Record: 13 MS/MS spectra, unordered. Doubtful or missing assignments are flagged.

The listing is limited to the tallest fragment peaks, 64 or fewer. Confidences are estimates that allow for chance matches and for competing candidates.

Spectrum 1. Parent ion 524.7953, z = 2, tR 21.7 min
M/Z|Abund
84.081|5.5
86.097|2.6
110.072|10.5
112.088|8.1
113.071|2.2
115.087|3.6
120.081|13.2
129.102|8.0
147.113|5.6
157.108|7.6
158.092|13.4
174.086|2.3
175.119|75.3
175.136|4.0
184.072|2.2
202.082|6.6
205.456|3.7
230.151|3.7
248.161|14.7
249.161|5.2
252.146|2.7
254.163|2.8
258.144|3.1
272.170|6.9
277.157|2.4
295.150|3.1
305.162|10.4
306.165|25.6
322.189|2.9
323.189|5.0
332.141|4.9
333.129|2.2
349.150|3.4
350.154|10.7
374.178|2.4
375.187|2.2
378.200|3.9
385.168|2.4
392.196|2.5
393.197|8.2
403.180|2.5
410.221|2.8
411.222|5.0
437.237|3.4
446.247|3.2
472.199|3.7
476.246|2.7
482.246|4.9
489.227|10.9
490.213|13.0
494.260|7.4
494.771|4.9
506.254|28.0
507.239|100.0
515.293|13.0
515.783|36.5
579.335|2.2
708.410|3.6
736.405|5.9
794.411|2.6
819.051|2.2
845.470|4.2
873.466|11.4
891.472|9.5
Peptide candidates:
- RPSQPAVHR as its M+1 isotope [strong]
Formula: C44H74N18O12
Matched intensity: 37%
Backbone bonds with an ion: 5 of 8
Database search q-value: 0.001
Peak labels: 110.072 imm. H, 112.088 imm. R-NH3, 157.108 y1-H2O, 158.092 y1-NH3, 175.119 y1, 254.163 b2, 295.150 y2-NH3, 437.237 b8^2, 446.247 y8^2, 515.293 p-H2O^2, 515.783 p-NH3^2, 579.335 y5, 708.410 a7, 736.405 b7, 794.411 y7, 845.470 a8, 873.466 b8, 891.472 y8

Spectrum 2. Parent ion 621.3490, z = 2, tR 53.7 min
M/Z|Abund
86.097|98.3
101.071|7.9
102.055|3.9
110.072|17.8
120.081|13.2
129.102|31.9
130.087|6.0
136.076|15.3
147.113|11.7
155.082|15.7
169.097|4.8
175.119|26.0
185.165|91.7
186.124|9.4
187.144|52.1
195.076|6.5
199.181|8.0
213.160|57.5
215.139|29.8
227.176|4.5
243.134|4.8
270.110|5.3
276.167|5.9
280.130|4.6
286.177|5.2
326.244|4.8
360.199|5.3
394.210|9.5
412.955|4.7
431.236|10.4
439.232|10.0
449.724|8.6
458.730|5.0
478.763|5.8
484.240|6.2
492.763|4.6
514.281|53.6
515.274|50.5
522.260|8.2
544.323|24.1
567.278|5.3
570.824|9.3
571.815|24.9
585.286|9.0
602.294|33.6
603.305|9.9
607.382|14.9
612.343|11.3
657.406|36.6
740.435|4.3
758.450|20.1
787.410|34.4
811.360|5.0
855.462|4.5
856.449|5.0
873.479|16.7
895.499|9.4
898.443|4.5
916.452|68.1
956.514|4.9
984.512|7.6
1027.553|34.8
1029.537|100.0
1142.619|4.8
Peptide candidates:
- VIIEK(+57.02)YYTR [moderate]
Peak labels: 86.097 imm. L/I, 102.055 imm. E, 136.076 imm. Y, 175.119 y1, 185.165 a2, 199.181 internal-II-CO, 213.160 b2, 215.139 internal-IE-CO, 227.176 internal-II, 243.134 internal-IE, 276.167 y2, 326.244 b3, 394.210 y5^2, 439.232 y3, 449.724 y6-H2O^2, 458.730 y6^2, 515.274 y7^2, 571.815 y8^2, 602.294 y4, 612.343 p-H2O^2, 787.410 y5, 898.443 y6-H2O, 916.452 y6, 1029.537 y7, 1142.619 y8

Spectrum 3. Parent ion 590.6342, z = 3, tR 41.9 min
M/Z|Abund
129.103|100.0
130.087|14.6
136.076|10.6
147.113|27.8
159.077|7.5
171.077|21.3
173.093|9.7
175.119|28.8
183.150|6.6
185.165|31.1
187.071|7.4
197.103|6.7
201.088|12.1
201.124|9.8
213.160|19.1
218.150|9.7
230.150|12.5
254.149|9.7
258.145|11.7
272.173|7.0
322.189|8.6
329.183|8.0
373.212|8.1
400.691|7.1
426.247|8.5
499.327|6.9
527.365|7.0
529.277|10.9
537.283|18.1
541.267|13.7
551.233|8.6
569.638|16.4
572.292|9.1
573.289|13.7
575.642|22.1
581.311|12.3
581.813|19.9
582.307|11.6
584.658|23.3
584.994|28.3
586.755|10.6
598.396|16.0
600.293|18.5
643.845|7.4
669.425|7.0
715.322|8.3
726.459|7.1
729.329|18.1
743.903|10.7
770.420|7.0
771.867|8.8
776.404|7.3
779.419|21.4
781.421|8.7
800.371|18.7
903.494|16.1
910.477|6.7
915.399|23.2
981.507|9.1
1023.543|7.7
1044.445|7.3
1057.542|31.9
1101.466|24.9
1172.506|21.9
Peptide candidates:
- KVLTGVAGEDAEC(+71.04)HAAK [strong]
Formula: C74H124N22O26S
Matched intensity: 43%
Backbone bonds with an ion: 13 of 16
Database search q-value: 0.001
Peak labels: 129.103 y1-H2O, 130.087 y1-NH3, 147.113 y1, 201.124 y2-NH3, 218.150 y2, 258.145 internal-TGV, 329.183 internal-TGVA, 400.691 y7^2, 426.247 y4, 499.327 b5, 551.233 y10^2, 586.755 y11^2, 598.396 b6, 600.293 y5, 669.425 b7, 715.322 y14^2, 726.459 b8, 729.329 y6, 771.867 y15^2, 800.371 y7, 915.399 y8, 1023.543 b11-H2O, 1044.445 y9, 1101.466 y10, 1172.506 y11

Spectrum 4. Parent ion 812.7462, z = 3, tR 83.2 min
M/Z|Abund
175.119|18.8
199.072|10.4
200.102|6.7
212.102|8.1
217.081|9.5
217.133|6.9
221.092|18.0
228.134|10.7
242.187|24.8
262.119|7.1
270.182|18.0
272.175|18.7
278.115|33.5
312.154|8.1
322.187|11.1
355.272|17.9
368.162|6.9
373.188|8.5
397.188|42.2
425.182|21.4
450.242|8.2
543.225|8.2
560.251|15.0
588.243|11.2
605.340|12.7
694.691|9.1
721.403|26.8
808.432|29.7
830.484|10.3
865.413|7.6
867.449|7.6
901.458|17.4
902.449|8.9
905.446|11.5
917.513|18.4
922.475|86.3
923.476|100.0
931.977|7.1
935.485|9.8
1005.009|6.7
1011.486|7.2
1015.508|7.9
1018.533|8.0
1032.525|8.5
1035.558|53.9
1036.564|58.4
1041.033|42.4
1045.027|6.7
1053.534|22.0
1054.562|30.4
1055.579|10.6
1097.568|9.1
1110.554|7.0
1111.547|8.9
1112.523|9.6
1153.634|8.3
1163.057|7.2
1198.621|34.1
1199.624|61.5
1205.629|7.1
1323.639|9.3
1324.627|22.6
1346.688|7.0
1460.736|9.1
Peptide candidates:
- ESLPFQFAHHLLNPWNDNKK as its M+1 isotope [strong]
Formula: C113H163N31O30
Matched intensity: 18%
Backbone bonds with an ion: 6 of 19
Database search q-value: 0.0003
Peak labels: 199.072 b2-H2O, 217.081 b2, 312.154 b3-H2O, 867.449 y14^2, 901.458 y7, 902.449 b8-H2O, 922.475 y15-H2O^2, 1005.009 y16^2, 1015.508 y8, 1045.027 y17-NH3^2, 1053.534 y17^2, 1110.554 y9-H2O, 1111.547 y9-NH3

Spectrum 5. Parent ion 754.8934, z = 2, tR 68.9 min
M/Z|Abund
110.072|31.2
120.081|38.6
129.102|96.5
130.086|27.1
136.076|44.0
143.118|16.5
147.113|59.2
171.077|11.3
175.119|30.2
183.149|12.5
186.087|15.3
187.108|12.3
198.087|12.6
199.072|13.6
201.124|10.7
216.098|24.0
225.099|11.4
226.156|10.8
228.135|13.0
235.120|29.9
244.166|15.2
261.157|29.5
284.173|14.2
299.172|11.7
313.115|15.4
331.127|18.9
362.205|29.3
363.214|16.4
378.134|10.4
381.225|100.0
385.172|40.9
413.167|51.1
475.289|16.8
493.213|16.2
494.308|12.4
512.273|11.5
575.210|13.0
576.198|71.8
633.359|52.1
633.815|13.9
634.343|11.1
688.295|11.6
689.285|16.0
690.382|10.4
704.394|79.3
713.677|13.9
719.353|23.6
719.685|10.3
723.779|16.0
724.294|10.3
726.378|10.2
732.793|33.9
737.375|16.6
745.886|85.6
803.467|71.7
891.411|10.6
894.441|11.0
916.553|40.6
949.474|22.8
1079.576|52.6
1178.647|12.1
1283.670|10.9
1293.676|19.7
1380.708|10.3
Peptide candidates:
- QSDVM(+31.99)IVAGTLTNK [strong]
Formula: C62H109N17O24S
Matched intensity: 56%
Backbone bonds with an ion: 12 of 13
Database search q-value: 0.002
Peak labels: 129.102 y1-H2O, 130.086 y1-NH3, 147.113 y1, 198.087 b2-H2O, 199.072 b2-NH3, 216.098 b2, 228.135 internal-VAG, 261.157 y2, 313.115 b3-H2O, 331.127 b3, 362.205 y3, 378.134 internal-DVM(+31.99), 413.167 b4-NH3, 475.289 y4, 575.210 b5-H2O, 576.198 b5-NH3, 633.359 y6, 688.295 b6-H2O, 689.285 b6-NH3, 704.394 y7, 745.886 p-H2O^2, 803.467 y8, 916.553 y9, 1079.576 y10, 1178.647 y11, 1293.676 y12, 1380.708 y13

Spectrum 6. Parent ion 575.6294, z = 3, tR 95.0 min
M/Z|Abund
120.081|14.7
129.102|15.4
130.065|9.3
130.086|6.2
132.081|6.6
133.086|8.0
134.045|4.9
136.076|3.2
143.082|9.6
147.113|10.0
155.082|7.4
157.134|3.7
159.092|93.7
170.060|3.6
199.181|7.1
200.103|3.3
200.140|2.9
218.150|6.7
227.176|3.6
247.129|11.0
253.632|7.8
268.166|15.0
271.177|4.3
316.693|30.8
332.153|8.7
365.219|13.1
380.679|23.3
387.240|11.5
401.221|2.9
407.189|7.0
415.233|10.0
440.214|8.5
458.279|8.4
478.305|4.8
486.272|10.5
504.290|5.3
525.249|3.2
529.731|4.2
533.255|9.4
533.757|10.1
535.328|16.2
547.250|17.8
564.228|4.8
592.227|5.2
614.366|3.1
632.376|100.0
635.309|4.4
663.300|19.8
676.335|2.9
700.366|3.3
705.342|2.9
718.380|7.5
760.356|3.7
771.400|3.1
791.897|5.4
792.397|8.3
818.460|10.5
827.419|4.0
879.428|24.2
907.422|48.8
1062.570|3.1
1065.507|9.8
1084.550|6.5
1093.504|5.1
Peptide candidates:
- AAGVNVEPFWPGLFAK with a sodium ion in place of a proton (+21.982 Da); the site is not settled [strong]
Peak labels: 120.081 imm. F, 129.102 y1-H2O, 130.086 y1-NH3, 143.082 b2, 147.113 y1, 155.082 internal-PG, 159.092 imm. W, 200.103 b3, 200.140 y2-H2O, 218.150 y2, 268.166 y5^2, 316.693 y6^2, 365.219 y3, 401.221 y7-NH3^2, 415.233 internal-PGLF, 478.305 y4, 486.272 internal-PGLFA, 535.328 y5, 632.376 y6, 635.309 a7, 663.300 b7, 705.342 y12-NH3^2, 760.356 b8, 791.897 y14^2, 792.397 y14^2 13C, 818.460 y7, 827.419 y15^2, 879.428 a9, 907.422 b9, 1062.570 y9, 1065.507 a10, 1093.504 b10

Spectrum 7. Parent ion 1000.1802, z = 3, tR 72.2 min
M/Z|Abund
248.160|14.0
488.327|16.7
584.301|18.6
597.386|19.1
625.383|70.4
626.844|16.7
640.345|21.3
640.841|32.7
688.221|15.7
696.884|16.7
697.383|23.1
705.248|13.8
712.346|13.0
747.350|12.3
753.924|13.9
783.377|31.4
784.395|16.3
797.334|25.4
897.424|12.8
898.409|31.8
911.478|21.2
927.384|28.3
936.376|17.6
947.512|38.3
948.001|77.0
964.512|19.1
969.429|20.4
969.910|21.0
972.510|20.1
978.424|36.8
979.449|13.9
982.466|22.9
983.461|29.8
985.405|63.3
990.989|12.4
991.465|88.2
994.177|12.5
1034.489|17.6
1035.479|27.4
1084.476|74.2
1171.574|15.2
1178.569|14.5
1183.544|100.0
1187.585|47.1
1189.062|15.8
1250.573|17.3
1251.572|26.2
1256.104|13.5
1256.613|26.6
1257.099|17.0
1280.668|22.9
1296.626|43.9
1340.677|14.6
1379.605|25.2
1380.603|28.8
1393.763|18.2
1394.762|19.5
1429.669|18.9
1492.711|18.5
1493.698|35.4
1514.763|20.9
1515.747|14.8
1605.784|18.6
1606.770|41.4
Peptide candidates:
- KFVIHPESN(+0.98)NLIIIETDHNAYTEATK [weak]
- KFVIHPESNN(+0.98)LIIIETDHNAYTEATK [weak]
Peak labels for the leading candidate: 248.160 y2, 488.327 b4, 584.301 b10^2, 597.386 a5, 625.383 b5, 640.841 b11^2, 697.383 b12^2, 712.346 y6, 753.924 b13^2, 783.377 y7, 897.424 y8, 964.512 y17-H2O^2, 994.177 p-H2O^3, 1034.489 y9, 1178.569 y21-H2O^2, 1187.585 y21^2, 1250.573 y11, 1251.572 y11 13C, 1256.104 y22^2, 1256.613 y22^2 13C, 1280.668 b11, 1340.677 b23^2, 1379.605 y12, 1380.603 y12 13C, 1393.763 b12, 1394.762 b12 13C, 1492.711 y13, 1605.784 y14

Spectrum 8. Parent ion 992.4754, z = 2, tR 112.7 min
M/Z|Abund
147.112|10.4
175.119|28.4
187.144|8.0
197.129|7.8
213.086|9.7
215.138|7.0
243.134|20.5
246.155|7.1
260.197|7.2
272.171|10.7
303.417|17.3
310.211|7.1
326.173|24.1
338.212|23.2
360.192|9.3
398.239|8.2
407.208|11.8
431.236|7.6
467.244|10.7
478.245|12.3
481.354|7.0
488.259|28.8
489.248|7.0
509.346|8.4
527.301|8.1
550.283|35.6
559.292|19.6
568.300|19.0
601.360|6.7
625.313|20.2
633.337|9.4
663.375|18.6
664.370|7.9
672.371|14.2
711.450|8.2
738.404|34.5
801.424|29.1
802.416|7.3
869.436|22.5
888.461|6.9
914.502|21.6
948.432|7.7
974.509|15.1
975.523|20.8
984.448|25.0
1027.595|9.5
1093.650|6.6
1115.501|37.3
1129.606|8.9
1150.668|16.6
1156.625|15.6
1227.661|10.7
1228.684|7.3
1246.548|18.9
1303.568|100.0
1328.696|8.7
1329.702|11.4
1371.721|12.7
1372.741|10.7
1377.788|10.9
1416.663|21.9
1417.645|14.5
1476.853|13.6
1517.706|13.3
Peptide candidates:
- (-18.01)-ELLETLGMMDMLFATMR [moderate]
Peak labels: 175.119 y1, 187.144 internal-TL-CO, 197.129 a2, 215.138 internal-TL, 243.134 internal-LE, 310.211 a3, 338.212 b3, 407.208 y3, 467.244 b4, 478.245 y4, 550.283 b5-H2O, 568.300 b5, 625.313 y5, 663.375 b6-H2O, 738.404 b7, 869.436 b8, 984.448 y8, 1115.501 b10, 1246.548 b11, 1303.568 y11, 1416.663 y12, 1517.706 y13

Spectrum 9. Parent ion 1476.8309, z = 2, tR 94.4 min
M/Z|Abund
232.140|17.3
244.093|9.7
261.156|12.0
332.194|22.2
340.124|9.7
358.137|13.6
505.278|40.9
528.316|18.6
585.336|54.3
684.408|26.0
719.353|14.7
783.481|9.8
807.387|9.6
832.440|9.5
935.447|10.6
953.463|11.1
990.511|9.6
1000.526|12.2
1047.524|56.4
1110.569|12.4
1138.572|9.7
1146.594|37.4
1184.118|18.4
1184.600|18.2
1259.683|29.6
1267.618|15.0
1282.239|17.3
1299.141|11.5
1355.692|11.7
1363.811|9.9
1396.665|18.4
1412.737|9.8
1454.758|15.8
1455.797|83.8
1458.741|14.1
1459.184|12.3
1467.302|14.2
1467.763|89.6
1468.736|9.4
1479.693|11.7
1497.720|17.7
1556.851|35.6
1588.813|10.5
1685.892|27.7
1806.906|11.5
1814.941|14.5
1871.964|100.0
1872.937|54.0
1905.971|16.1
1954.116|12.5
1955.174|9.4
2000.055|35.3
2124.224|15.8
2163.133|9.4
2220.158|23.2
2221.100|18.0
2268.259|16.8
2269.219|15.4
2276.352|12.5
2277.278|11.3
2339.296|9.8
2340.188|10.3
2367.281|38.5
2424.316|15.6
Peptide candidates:
- ASETPTLQGLSFTVRPGELLAVVGPVGAGK as its M+1 isotope [strong]
Formula: C132H219N35O41
Matched intensity: 30%
Backbone bonds with an ion: 11 of 29
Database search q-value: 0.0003
Peak labels: 332.194 y4, 528.316 y6, 585.336 y7, 684.408 y8, 783.481 y9, 1282.239 y26^2, 1363.811 y15, 1467.302 p-H2O^2, 1685.892 b16, 1871.964 b18, 1954.116 y20, 2124.224 y22, 2268.259 b22, 2339.296 a23, 2367.281 b23, 2424.316 b24

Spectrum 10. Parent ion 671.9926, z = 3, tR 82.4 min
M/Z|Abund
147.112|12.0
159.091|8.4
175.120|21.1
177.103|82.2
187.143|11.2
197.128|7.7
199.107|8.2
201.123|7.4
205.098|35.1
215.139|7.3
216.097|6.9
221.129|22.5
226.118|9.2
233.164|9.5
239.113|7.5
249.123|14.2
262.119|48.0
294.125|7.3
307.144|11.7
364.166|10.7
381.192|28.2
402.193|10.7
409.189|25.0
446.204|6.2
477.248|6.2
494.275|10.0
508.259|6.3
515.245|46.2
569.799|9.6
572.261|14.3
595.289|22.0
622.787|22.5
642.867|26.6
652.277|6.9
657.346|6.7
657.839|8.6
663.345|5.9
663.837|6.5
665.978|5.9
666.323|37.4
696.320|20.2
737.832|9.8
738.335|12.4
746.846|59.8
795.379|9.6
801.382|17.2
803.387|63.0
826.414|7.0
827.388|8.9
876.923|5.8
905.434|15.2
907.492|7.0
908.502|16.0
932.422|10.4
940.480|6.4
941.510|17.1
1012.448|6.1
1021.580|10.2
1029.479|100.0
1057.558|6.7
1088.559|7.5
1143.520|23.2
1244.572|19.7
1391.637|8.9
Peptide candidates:
- GFGFITFTNPEHASVAM(+31.99)R [strong]
Formula: C90H132N24O27S
Matched intensity: 74%
Backbone bonds with an ion: 14 of 17
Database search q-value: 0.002
Peak labels: 175.120 y1, 177.103 a2, 187.143 internal-IT-CO, 197.128 internal-IT-H2O, 205.098 b2, 215.139 internal-IT, 216.097 internal-TN, 221.129 internal-TF-CO, 249.123 internal-TF, 262.119 b3, 381.192 a4, 402.193 y7^2, 409.189 b4, 508.259 y4, 515.245 y9^2, 572.261 y10^2, 595.289 y5, 622.787 y11^2, 665.978 p-H2O^3, 666.323 y6, 696.320 y12^2, 737.832 y13-H2O^2, 738.335 y13-NH3^2, 746.846 y13^2, 803.387 y7, 876.923 y15^2, 905.434 y16^2, 932.422 y8, 1012.448 y9-NH3, 1029.479 y9, 1143.520 y10, 1244.572 y11, 1391.637 y12

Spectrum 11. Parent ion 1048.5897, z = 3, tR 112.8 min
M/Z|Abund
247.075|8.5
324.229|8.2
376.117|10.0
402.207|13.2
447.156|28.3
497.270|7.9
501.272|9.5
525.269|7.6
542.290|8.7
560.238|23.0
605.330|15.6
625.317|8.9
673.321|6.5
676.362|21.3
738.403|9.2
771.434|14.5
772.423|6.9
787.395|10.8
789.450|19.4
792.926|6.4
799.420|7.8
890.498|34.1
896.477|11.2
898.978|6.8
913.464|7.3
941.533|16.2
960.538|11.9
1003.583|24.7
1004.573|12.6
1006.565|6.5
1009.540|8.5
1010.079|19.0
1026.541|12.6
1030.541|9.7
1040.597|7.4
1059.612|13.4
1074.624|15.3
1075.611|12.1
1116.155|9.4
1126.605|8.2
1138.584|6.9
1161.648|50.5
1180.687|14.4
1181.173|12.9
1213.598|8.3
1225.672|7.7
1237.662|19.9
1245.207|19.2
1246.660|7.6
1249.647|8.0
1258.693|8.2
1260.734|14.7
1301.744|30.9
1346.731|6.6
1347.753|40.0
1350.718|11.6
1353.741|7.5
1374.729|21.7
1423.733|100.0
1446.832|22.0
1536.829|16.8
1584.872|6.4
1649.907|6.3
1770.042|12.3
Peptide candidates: unknown

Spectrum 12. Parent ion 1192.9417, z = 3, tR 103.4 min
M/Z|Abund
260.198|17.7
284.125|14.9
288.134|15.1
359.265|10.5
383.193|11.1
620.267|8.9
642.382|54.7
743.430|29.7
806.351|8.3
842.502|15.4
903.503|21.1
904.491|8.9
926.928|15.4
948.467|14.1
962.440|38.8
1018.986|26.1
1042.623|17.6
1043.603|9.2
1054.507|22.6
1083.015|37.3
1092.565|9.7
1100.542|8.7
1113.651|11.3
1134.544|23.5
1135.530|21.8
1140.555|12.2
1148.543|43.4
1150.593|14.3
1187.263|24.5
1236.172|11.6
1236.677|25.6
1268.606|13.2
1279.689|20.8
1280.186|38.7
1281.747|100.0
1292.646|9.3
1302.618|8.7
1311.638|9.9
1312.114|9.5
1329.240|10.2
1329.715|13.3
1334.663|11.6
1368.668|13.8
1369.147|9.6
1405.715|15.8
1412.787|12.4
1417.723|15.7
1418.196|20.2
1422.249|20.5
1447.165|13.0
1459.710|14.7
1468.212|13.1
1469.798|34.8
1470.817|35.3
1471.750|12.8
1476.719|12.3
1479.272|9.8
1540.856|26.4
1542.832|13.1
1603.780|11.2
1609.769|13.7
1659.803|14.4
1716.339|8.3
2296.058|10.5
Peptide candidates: no peptide assigned

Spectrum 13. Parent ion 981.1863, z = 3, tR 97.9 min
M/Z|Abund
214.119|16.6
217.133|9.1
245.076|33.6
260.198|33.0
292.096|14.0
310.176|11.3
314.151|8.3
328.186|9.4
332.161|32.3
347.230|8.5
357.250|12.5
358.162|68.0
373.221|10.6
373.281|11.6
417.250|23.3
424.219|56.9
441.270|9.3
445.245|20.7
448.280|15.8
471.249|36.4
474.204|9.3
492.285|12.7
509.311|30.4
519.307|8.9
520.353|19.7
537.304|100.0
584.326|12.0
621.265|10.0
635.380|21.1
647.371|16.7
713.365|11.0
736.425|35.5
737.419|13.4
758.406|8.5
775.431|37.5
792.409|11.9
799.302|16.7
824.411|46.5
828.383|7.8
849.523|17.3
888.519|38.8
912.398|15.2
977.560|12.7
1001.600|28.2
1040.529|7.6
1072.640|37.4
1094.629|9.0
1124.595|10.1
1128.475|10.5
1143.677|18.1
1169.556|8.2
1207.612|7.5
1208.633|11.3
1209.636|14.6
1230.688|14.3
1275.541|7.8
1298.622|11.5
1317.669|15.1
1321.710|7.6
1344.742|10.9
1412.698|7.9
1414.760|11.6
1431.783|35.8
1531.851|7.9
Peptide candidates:
- DELILEGND(+57.02)IELVSNSAALIQQATTVK [very weak]
- DELILE(+57.02)GNDIELVSNSAALIQQATTVK [very weak]
- DELILEGNDIE(+57.02)LVSNSAALIQQATTVK [very weak]
Peak labels for the leading candidate: 245.076 b2, 347.230 y3, 358.162 b3, 448.280 y4, 471.249 b4, 519.307 y5, 584.326 b5, 647.371 y6, 713.365 b6, 758.406 y7-NH3, 775.431 y7, 888.519 y8, 1001.600 y9, 1072.640 y10, 1143.677 y11, 1169.556 b10, 1230.688 y12, 1298.622 b11, 1344.742 y13, 1414.760 y14-NH3, 1431.783 y14

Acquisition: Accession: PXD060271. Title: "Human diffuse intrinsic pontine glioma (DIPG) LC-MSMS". The sample was taken from Homo sapiens. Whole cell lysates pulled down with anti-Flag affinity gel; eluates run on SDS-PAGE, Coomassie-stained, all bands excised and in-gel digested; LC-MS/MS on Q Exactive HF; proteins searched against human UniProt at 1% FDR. Proteins were digested with trypsin. The spectra come from Q Exactive HF, and fragmentation was by HCD.